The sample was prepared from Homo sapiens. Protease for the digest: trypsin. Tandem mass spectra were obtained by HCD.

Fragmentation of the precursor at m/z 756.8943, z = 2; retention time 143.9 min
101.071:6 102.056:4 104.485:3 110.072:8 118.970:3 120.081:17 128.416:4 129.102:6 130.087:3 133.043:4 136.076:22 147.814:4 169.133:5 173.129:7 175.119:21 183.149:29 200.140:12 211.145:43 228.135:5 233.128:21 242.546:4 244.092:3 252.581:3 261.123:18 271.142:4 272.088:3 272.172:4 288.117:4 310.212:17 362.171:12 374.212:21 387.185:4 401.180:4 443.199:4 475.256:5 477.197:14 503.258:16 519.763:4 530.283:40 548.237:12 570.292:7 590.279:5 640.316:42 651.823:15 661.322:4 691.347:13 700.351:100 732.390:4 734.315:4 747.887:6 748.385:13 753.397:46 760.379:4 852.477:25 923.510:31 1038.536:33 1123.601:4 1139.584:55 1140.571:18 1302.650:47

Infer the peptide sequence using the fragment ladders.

The 2+ precursor at m/z 756.8943 corresponds to a neutral mass of 1511.774 Da.

y series from the C-terminal end, starting value H2O + H+ (19.018):
y1 175.119: +156.101 = R
y(n) 503.258: +328.139 = residues left unassigned
y(n) 640.316: +137.058 = H
y(n) 753.397: +113.081 = L/I
y(n) 852.477: +99.080 = V
y(n) 923.510: +71.033 = A
y(n) 1038.536: +115.026 = D
y(n) 1302.650: +264.114 = a gap that could be T + Y
Intact peptide (MH+) less the final y ion: 210.13 = a gap that could be L/I + P

b ladder, starting at 1.007 for a proton, read from the N-terminus:
b2 211.145: +210.138 = a gap that could be L/I + P
b3 374.212: +163.067 = Y
b4 475.256: +101.044 = T
b5 590.279: +115.023 = D
b6 661.322: +71.043 = A
b7 760.379: +99.057 = V
b(n) 1139.584: +379.205 = residues left unassigned
Final b -> MH+ less water: 355.19 = residues left unassigned

Joining the ladders at b 1139.584 and y 503.258: 129.05 = E
Joining the ladders at b 1139.584 and y 175.119: 199.09 = a gap that could be A + Q

The steps fix [210.138]YTDAVLHE[199.09]R, where a mass stands for residues that they leave open. Read L as L or I.

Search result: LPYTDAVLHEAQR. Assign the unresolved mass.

- LP: calculated 210.137, observed 210.138
- AQ: calculated 199.096, observed 199.09
The whole peptide comes to 1511.773 Da, against 1511.774 measured.

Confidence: 99%
Fragment annotation: y1 at 175.119, y4 at 503.258, y5 at 640.316, y6 at 753.397, y7 at 852.477, y8 at 923.510, y9 at 1038.536, y9 2+ at 519.763, y11 at 1302.650, y11 2+ at 651.823, y12 2+ at 700.351, b2 at 211.145, b3 at 374.212, b4 at 475.256, b5 at 590.279, b6 at 661.322, b7 at 760.379, b10 at 1139.584, b10 2+ at 570.292, y12-H2O 2+ at 691.347, a2 at 183.149, a7 at 732.390, precursor-H2O 2+ at 747.887, precursor-NH3 2+ at 748.385, int. PY-CO at 233.128, int. PY at 261.123, int. TDA at 288.117, int. PYT at 362.171, int. PYTD at 477.197, int. PYTDA at 548.237, imm(Q) at 101.071, imm(E) at 102.056, imm(H) at 110.072, imm(Y) at 136.076